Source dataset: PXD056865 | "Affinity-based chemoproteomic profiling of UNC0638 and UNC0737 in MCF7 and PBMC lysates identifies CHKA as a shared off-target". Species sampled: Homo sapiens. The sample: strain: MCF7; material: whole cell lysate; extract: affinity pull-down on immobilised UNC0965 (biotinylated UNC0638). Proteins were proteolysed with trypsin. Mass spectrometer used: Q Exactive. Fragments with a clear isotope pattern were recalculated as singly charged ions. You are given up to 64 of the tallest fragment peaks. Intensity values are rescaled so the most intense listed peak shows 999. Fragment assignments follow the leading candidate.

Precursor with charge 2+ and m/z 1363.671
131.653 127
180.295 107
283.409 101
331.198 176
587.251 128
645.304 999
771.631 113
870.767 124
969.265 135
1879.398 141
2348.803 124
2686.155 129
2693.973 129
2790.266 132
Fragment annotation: {"331.198": "y3", "645.304": "y6"}
Candidate peptides:
* ADTQDEWTPGTAVLTSPVLVPGC[+57.0215]PSK	0.60